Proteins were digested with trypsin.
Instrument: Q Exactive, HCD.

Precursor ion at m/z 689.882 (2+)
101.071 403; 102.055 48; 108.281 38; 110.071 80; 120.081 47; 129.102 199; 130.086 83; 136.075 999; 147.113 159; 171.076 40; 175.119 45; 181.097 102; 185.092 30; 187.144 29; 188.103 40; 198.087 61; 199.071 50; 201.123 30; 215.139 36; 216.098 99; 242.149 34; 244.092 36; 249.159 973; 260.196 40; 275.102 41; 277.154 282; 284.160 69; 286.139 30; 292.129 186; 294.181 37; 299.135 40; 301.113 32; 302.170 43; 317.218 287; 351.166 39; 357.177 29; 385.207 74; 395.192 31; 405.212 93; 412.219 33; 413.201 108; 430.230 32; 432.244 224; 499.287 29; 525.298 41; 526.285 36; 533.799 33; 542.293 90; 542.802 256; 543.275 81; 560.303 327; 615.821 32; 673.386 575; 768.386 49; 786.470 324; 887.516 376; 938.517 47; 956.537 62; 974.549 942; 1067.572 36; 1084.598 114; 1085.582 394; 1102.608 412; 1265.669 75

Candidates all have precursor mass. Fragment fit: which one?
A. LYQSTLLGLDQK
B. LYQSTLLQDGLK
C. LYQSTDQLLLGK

B
b and y ions matched in the spectrum: 10 for A, 13 for B and 9 for C.

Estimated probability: 99%
Marked peaks: Imm-Q (101.071) | y1-18 (129.102) | y1-17 (130.086) | Imm-Y (136.075) | y1 (147.113) | int. TL-28 (187.144) | int. QS-28 (188.103) | int. QS-18 (198.087) | int. TL (215.139) | int. QS (216.098) | int. LQ (242.149) | int. QD (244.092) | a2 (249.159) | y2 (260.196) | b2 (277.154) | int. STL-18 (284.160) | int. DGL (286.139) | int. YQ (292.129) | int. QDG (301.113) | int. STL (302.170) | y3 (317.218) | int. LQD (357.177) | b3 (405.212) | int. QSTL (430.230) | y4 (432.244) | y5-18 (542.293) | y10-18(2+) (542.802) | y5-17 (543.275) | y5 (560.303) | y6 (673.386) | y7 (786.470) | y8 (887.516) | y9-18 (956.537) | y9 (974.549) | y10-18 (1084.598) | y10-17 (1085.582) | y10 (1102.608) | y11 (1265.669)